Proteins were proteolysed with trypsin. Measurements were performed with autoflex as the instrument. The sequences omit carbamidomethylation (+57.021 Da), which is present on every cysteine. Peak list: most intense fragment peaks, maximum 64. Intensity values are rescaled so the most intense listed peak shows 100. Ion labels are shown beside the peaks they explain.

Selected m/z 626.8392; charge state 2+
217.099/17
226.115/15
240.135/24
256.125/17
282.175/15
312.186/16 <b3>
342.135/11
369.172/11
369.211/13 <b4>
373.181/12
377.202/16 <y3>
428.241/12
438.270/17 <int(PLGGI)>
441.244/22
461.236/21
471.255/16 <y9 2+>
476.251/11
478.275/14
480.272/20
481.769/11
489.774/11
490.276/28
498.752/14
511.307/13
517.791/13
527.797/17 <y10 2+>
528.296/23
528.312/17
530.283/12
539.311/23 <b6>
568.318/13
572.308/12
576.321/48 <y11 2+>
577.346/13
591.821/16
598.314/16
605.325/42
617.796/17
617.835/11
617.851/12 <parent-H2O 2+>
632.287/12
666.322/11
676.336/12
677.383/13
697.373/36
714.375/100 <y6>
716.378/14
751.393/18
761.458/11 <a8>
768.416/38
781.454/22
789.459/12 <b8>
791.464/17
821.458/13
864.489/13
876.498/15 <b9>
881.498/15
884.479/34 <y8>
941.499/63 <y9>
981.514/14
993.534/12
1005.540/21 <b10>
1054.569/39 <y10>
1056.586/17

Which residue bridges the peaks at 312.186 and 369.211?
Gap: 57.025 | Match: glycine (G) | Residue mass: 57.021

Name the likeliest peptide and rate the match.
TPLGGIHLSETK [very high, 99%]